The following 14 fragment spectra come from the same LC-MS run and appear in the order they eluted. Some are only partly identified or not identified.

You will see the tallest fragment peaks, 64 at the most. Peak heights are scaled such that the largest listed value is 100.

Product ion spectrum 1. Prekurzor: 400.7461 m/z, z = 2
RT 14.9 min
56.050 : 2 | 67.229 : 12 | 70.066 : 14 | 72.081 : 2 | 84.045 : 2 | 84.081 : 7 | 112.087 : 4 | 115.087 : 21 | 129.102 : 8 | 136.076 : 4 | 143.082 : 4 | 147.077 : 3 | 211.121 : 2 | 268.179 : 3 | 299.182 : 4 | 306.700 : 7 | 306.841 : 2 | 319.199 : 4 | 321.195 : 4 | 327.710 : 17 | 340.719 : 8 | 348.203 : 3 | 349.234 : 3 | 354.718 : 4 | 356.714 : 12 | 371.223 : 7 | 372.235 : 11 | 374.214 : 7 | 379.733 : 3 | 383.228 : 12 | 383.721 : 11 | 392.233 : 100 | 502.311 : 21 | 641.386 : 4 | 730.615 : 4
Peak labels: none made
Interpretation: not identified
Neutral mass: 799.478 Da

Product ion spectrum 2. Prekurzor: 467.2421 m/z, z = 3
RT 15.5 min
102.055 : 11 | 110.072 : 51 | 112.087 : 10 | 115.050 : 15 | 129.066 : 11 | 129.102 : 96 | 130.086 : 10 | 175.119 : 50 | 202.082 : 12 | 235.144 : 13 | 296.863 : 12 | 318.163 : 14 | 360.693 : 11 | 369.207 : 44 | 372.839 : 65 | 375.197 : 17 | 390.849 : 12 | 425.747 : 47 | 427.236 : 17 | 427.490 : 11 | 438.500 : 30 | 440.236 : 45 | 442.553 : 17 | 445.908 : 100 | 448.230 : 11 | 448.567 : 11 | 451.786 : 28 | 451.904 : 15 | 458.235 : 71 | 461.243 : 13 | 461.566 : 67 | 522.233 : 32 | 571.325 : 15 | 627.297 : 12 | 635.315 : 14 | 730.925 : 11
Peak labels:
175.119  y1
375.197  y3
522.233  y4
635.315  y5
318.163  y5^2
458.235  y4-CH4SO
445.908  precursor-CH4SO^3
461.566  precursor-NH3^3
102.055  E immonium
110.072  H immonium
112.087  R-NH3 immonium
Interpretation: KEQK[GG]HIM[Oxidation]AER
Reliability: 65%
Neutral mass: 1398.704 Da

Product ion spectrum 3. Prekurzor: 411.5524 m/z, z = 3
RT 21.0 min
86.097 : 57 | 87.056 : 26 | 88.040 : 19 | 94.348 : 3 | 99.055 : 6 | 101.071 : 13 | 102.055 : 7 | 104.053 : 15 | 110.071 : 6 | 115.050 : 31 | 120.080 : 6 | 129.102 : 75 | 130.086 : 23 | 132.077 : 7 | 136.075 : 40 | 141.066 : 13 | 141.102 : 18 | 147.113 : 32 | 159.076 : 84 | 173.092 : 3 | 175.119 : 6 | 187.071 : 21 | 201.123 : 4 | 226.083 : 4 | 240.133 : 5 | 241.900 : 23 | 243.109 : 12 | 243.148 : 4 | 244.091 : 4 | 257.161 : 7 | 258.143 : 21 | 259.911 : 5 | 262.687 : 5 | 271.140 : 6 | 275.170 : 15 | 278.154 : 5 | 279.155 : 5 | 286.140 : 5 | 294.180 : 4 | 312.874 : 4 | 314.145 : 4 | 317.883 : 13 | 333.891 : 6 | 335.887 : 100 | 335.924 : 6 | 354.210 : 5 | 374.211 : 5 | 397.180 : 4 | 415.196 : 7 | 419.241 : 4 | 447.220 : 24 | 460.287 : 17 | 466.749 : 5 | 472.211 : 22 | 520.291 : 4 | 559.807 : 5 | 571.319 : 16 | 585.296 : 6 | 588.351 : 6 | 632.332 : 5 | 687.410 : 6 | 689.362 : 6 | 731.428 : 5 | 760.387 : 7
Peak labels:
147.113  y1
460.287  y3
588.351  y4
687.410  y5
559.807  y9^2
243.109  b2
314.145  b3
415.196  b4
129.102  y1-H2O
130.086  y1-NH3
201.123  y2-NH3
571.319  y4-NH3
226.083  b2-NH3
397.180  b4-H2O
87.056  a1
101.071  Q immonium
104.053  M immonium
Interpretation: NQATMVQK[GG]AK
Reliability: 99%
Calculated monoisotopic mass: 1231.6343 Da; Neutral mass: 1231.635 Da

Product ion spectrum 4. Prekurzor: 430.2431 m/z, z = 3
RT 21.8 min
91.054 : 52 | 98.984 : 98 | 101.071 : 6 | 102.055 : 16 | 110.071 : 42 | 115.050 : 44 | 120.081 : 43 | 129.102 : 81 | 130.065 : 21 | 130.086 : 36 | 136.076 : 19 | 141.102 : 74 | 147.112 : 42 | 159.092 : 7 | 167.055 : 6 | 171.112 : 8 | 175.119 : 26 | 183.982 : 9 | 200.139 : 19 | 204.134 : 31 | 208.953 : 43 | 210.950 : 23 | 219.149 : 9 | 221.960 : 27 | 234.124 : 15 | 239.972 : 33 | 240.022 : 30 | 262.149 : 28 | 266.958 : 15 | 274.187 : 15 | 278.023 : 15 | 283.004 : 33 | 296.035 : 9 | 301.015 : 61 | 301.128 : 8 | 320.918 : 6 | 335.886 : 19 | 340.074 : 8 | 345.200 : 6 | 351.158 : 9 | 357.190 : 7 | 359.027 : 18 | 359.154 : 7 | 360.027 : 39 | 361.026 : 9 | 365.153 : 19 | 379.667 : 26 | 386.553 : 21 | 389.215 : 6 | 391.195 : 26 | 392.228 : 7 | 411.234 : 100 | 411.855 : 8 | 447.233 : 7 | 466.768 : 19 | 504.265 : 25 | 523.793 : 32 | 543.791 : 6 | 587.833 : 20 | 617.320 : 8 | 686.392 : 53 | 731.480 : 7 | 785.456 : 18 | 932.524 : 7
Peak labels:
147.112  y1
686.392  y6
785.456  y7
932.524  y8
466.768  y8^2
523.793  y9^2
357.190  b2
504.265  b3
129.102  y1-H2O
130.086  y1-NH3
200.139  y2-H2O
120.081  F immonium
Interpretation: K[GG]NFVNTRPAK
Reliability: 60%
Neutral mass: 1287.707 Da

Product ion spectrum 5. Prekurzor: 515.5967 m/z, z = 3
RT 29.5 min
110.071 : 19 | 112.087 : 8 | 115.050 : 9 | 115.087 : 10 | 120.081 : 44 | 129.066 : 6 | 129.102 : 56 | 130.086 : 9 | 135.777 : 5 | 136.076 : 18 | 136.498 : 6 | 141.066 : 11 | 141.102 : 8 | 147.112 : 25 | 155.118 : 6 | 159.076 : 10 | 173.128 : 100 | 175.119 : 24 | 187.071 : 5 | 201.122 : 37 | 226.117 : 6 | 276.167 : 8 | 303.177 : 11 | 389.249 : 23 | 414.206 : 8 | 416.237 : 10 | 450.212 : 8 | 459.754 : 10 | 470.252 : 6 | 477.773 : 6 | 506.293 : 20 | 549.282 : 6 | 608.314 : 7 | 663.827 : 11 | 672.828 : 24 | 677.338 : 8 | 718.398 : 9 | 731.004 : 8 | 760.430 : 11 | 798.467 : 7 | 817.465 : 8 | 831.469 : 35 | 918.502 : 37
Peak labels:
147.112  y1
389.249  y2
718.398  y5
817.465  y6
477.773  y7^2
608.314  y9^2
672.828  y10^2
201.122  b2
129.102  y1-H2O
130.086  y1-NH3
549.282  y8-NH3^2
663.827  y10-H2O^2
173.128  a2
110.071  H immonium
Interpretation: SLETC[Carbamidomethyl]HVESIK[GG]K
Reliability: 95%
Calculated monoisotopic mass: 1543.7664 Da; Neutral mass: 1543.768 Da

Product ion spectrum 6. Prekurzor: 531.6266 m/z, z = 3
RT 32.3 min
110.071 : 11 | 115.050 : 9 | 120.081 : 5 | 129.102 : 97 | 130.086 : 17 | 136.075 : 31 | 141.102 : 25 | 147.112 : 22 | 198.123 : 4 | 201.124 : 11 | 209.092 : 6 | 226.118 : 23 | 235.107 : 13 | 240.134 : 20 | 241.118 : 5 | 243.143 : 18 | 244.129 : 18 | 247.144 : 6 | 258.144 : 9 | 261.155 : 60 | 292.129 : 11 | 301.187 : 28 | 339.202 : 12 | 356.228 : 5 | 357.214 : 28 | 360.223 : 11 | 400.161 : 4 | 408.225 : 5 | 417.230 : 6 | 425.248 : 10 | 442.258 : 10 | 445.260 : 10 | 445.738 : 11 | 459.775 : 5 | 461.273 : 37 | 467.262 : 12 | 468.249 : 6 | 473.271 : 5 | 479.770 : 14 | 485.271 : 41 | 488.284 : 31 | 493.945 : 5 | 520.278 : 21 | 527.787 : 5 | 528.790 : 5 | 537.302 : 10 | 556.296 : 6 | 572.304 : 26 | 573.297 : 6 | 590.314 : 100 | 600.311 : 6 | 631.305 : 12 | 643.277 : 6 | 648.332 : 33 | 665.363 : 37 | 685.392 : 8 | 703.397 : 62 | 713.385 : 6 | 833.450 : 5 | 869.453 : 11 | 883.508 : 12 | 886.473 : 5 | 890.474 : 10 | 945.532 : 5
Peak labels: none made
Interpretation: none found
Neutral mass: 1591.858 Da

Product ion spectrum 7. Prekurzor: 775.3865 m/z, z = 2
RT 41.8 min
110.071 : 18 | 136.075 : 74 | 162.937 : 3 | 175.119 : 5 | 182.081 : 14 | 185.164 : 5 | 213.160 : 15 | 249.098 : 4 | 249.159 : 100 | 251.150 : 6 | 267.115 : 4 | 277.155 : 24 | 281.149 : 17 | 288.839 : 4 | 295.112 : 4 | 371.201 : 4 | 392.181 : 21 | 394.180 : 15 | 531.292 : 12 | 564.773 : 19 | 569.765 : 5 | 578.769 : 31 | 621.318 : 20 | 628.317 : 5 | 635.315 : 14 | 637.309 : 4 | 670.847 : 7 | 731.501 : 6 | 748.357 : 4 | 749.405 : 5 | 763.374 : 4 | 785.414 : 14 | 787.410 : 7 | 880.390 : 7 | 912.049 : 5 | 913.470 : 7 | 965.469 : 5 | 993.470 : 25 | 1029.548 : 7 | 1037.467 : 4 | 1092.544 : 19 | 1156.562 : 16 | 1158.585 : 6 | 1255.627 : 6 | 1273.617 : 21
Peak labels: none made
Interpretation: no reliable match
Neutral mass: 1548.758 Da

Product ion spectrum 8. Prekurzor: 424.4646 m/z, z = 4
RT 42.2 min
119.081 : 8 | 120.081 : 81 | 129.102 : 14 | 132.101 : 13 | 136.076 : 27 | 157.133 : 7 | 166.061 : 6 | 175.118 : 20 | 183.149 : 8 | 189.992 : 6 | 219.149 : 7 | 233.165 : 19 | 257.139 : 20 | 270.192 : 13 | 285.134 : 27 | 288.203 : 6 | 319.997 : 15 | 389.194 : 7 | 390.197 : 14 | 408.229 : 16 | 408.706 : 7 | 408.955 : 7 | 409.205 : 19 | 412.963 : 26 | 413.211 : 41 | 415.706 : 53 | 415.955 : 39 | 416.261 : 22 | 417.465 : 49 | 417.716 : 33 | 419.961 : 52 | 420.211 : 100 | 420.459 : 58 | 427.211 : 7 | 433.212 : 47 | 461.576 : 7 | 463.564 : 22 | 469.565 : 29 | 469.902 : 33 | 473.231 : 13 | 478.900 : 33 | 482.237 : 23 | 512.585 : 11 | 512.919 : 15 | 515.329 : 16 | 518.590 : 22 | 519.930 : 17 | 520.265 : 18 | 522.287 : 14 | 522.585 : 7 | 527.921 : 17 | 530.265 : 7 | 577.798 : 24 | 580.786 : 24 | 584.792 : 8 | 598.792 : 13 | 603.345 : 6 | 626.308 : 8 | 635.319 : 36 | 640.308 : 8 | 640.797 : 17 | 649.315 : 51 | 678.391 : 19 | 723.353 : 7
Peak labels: none made
Interpretation: unknown
Neutral mass: 1693.829 Da

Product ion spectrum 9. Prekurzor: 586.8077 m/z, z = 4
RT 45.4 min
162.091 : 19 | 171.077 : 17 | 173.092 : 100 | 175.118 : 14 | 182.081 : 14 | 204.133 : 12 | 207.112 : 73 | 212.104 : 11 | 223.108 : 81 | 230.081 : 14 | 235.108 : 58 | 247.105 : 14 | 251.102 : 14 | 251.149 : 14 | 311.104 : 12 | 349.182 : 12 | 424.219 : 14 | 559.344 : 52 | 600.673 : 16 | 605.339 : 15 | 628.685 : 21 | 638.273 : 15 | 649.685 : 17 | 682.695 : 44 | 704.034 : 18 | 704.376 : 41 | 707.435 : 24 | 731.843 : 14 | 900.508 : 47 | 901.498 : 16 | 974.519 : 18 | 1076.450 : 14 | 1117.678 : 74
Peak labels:
204.133  y2
707.435  y6
1117.678  y10
559.344  y10^2
900.508  y16^2
600.673  y16^3
649.685  y17^3
704.034  y18^3
235.108  b2
207.112  a2
223.108  SY-CO internal
251.102  SY internal
251.149  HL internal
311.104  YM[Oxidation] internal
Interpretation: FSYM[Oxidation]SGC[Carbamidomethyl]HLKPSLLLRPHGK
Reliability: 90%
Calculated monoisotopic mass: 2343.1980 Da; Neutral mass: 2343.202 Da

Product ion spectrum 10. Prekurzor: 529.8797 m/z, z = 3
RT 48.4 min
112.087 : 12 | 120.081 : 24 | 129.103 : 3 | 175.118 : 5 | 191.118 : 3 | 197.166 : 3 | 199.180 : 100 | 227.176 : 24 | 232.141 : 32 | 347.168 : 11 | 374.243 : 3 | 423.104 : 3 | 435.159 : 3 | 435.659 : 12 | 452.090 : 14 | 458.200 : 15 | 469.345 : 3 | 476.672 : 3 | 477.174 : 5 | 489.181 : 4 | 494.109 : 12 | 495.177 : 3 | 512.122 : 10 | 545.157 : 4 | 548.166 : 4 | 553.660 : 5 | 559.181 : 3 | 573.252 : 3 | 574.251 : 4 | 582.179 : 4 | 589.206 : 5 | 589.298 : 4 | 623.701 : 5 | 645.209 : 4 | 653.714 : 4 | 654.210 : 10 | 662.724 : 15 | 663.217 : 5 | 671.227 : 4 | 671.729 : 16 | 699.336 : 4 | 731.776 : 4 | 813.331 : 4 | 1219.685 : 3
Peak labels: none made
Interpretation: no reliable match
Neutral mass: 1586.617 Da

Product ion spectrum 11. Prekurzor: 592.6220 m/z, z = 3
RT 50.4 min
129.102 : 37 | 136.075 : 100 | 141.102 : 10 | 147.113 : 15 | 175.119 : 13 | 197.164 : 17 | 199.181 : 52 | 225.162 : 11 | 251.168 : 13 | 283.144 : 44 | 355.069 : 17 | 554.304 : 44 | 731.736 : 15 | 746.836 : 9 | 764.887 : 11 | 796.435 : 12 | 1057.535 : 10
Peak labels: none made
Interpretation: unidentified
Neutral mass: 1774.844 Da

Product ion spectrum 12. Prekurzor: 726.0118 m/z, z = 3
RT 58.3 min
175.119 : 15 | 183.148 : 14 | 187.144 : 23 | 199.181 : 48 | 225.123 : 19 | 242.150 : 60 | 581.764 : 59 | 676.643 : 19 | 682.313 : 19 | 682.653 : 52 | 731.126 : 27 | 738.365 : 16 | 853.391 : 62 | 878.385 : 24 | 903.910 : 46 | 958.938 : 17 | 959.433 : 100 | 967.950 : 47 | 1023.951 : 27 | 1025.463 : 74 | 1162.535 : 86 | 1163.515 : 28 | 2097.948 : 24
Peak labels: none made
Interpretation: not identified
Neutral mass: 2175.014 Da

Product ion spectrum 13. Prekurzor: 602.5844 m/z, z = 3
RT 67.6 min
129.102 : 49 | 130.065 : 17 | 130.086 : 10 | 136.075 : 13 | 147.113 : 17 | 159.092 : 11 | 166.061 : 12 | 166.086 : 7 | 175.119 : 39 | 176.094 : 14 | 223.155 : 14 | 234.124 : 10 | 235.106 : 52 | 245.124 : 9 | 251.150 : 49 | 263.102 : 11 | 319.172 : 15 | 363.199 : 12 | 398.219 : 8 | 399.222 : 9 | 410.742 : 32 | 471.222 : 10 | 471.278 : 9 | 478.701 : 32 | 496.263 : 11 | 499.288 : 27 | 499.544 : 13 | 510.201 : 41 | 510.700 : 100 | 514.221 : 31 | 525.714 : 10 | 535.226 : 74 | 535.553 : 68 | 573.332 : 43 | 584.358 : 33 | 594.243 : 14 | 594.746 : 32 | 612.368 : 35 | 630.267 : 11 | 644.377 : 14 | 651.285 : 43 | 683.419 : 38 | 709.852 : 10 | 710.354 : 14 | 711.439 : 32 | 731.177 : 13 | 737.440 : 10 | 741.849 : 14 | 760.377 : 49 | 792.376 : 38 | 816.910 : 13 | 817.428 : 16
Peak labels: none made
Interpretation: not identified
Neutral mass: 1804.731 Da

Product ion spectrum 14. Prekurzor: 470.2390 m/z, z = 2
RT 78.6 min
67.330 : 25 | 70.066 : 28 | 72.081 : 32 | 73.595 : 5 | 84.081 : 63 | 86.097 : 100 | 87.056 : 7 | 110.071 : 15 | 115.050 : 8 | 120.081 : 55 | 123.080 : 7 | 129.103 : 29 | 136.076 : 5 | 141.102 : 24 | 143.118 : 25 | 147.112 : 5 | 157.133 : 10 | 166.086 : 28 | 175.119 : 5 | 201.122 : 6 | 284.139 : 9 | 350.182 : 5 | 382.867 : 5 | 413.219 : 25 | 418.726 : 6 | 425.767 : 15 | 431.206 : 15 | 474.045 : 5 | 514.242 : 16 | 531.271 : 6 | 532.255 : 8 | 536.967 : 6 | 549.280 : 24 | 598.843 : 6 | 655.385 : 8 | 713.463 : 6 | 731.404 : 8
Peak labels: none made
Interpretation: no peptide assigned
Neutral mass: 938.463 Da

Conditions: Taxonomy: Mus musculus. Recorded for this sample: material: macrophages; treatment: interleukin-4; extract: K-ε-GG ubiquitin remnant peptide enrichment. Protein cleavage by trypsin. Instrument = Q Exactive; fragmentation = HCD.